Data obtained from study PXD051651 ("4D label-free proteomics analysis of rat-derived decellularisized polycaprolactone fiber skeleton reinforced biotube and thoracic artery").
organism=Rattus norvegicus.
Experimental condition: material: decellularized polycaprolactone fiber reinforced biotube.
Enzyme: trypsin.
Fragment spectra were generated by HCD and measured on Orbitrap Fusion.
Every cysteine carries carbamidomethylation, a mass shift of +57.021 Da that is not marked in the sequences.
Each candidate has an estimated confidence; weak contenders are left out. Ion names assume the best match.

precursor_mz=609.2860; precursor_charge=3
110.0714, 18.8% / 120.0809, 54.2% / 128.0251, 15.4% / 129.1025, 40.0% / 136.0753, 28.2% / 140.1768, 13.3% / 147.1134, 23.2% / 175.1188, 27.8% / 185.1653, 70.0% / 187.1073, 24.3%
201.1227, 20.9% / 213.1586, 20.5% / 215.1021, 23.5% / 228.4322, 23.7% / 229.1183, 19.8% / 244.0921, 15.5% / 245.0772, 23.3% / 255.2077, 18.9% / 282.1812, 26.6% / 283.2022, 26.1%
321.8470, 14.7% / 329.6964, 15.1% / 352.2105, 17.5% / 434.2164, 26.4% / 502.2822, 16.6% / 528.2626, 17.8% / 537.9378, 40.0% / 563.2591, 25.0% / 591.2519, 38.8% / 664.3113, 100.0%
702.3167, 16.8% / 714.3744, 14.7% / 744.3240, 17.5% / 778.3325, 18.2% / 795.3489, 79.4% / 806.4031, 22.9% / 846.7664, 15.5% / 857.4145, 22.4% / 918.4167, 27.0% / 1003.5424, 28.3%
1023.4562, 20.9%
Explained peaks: 175.1188 y1 +R; 434.2164 y3 +VC; 563.2591 y4 +E; 664.3113 y5 +T; 795.3489 y6 +M; 1023.4562 y8 +DL; 213.1586 b2 +LV; 528.2626 b5 +DEA; 918.4167 b8 +FQD; 185.1653 a2; 187.1073 internal VD-CO; 201.1227 internal DL-CO; 215.1021 internal VD; 229.1183 internal DL; 244.0921 internal QD; 245.0772 internal DE; 120.0809 Imm-F
Best match: LVDEAFQDLMTEVCR (prob. 99%)
Molecular formula: C77H124N20O27S2; Theoretical neutral mass: 1824.8386 Da; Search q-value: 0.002; Protein: Myomesin-1 (Myom1, A0A8I6GBP8); Taxon: Rattus norvegicus; Order not fixed by the main ion series: L1-V2, D3-A5, F6-Q7, V13-C14